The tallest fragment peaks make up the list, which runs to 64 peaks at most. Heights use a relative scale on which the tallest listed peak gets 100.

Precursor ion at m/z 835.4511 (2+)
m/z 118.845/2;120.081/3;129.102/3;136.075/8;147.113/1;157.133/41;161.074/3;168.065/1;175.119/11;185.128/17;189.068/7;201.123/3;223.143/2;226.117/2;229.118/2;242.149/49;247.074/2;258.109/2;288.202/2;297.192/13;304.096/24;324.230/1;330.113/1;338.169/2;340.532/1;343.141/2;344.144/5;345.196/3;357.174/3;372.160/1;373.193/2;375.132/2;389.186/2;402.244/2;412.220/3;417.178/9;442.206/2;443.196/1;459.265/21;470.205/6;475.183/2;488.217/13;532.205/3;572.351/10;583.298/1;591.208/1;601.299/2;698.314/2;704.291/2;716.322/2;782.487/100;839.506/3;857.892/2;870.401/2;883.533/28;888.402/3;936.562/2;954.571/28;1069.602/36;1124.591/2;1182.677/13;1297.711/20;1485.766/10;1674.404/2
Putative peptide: AIGMDLDATPILGNIR
Match confidence: high
Alternatives: n/a
Chemical formula: C72H124N20O23S; Mass error: +0.5 ppm; Intensity explained: 87%; Protein: Peroxiredoxin-5 (TRIADDRAFT_49711, B3RLY4); Observed mass: 1668.888 Da; Order not shown by the fragments: A1-I2, P10-I11
Labelled peaks: 157.133: a2 | 161.074: int. GM-CO | 175.119: y1 | 185.128: b2 | 189.068: int. GM | 201.123: int. DL-CO | 229.118: int. DL | 242.149: b3 | 247.074: int. MD | 288.202: y2 | 304.096: int. GMD | 324.230: int. PIL | 344.144: int. DLD | 345.196: a4 | 373.193: b4 | 402.244: y3 | 417.178: int. IGMD | 459.265: y4 | 470.205: b5-H2O | 475.183: int. MDLD | 488.217: b5 | 572.351: y5 | 583.298: b6-H2O | 601.299: b6 | 698.314: b7-H2O | 716.322: b7 | 782.487: y7 | 870.401: b9-H2O | 883.533: y8 | 888.402: b9 | 936.562: y9-H2O | 954.571: y9 | 1069.602: y10 | 1182.677: y11 | 1297.711: y12 | 1485.766: y14

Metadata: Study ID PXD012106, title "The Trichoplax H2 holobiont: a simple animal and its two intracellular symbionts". Organism(s): Trichoplax sp. H2. The proteins were cleaved with trypsin. The instrument was Q Exactive, and the fragmentation method was HCD.